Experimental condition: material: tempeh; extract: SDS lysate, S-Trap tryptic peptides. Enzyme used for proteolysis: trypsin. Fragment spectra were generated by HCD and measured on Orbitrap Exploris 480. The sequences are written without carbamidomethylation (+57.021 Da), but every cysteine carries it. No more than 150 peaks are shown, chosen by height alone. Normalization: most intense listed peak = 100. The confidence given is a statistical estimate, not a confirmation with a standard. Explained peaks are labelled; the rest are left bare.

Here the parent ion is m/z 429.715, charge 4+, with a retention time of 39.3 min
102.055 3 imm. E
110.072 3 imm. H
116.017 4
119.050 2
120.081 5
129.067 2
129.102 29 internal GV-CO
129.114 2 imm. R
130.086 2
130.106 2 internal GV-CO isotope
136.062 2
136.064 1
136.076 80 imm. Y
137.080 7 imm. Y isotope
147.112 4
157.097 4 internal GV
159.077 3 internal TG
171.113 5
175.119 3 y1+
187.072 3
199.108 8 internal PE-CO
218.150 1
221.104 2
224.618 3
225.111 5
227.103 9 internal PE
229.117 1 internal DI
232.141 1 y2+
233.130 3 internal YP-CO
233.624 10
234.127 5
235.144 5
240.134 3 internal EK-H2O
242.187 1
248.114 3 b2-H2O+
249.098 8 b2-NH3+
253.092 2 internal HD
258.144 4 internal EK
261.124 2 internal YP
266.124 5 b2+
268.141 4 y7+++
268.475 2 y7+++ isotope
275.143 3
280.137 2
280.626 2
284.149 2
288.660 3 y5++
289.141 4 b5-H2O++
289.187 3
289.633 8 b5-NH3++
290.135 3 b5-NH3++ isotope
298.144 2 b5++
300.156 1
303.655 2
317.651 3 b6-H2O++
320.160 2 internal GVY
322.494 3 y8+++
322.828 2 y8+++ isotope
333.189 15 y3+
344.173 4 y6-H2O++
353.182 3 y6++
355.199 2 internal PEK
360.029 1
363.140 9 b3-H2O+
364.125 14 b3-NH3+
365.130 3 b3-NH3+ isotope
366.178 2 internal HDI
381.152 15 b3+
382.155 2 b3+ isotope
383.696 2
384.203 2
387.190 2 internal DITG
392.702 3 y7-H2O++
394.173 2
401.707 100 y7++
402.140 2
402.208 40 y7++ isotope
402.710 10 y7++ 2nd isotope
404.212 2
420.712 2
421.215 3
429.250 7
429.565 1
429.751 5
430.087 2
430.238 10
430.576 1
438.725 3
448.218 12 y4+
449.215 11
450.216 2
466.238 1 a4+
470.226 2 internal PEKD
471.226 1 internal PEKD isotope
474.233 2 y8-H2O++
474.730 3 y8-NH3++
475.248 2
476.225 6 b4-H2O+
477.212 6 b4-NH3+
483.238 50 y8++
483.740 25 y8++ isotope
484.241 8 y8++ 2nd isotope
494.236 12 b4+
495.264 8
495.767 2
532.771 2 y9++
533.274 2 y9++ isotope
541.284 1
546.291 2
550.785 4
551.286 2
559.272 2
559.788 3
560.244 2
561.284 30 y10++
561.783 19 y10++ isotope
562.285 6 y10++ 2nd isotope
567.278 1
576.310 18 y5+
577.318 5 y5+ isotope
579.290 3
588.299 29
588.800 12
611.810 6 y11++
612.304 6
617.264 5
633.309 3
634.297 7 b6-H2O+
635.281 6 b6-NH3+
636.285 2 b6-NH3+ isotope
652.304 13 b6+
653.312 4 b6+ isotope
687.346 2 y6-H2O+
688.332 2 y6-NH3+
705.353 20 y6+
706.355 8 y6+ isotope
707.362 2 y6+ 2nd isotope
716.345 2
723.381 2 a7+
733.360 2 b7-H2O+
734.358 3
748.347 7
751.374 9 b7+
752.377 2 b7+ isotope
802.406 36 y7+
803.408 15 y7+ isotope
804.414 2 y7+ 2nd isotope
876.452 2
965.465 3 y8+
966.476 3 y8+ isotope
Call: QHDITGVYPEKDTGR (confidence 99%)
Share of listed intensity explained: 77%
Backbone bonds with an ion: 13 of 14
Observed mass: 1714.831 Da
Apparently also in the isolation window: LGELKDSAADAAK, charge 3, m/z 430.23; its peaks: 147.112 [y1+], 171.113 [b2+], 218.150 [y2+], 289.187 [y3+], 300.156 [b3+], 404.212 [y4+], 475.248 [y5+], 546.291 [y6+], 748.347 [y8+]